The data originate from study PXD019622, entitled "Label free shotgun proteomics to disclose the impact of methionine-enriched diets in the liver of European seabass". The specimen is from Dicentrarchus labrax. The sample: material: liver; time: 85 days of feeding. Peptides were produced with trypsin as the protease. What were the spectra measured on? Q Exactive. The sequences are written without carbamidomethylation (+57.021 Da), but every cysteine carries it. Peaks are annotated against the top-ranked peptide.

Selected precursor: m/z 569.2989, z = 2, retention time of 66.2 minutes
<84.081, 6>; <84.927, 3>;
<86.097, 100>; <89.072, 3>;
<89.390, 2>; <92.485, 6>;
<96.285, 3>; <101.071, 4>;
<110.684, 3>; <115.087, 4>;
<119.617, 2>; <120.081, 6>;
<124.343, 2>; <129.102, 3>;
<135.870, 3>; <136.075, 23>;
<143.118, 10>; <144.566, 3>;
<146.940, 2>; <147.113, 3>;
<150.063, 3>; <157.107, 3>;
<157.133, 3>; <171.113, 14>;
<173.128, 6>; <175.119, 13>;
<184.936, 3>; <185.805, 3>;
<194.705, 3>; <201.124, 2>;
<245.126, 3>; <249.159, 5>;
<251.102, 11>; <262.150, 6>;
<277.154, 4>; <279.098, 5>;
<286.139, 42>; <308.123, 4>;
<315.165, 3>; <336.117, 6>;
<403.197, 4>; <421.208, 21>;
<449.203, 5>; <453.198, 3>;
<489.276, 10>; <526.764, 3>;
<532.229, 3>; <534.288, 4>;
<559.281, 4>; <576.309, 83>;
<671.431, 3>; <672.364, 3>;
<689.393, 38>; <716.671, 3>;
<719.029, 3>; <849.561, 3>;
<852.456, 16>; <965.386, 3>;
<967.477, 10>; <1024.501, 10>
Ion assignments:
ion	m/z
y1	175.119
y2	262.150
y4	489.276
y5	576.309
y6	689.393
y7	852.456
y8	967.477
y9	1024.501
b2	171.113
b3	286.139
b4	449.203
y1-H2O	157.107
y2-NH3	245.126
y5-NH3	559.281
y6-NH3	672.364
a2	143.118
a4	421.208
int(IS-CO)	173.128
int(IS)	201.124
int(YI-CO)	249.159
int(DY-CO)	251.102
int(YI)	277.154
int(DY)	279.098
int(ISN)	315.165
int(GDY)	336.117
immonium L/I	86.097
immonium Y	136.075
Ranking:
1. LGDYISNLSR (confidence 99%)
Mods: none
Elemental formula: C49H80N14O17
Error: +0.6 ppm
Bond coverage: 8 of 9
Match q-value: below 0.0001
Observed mass: 1136.583 Da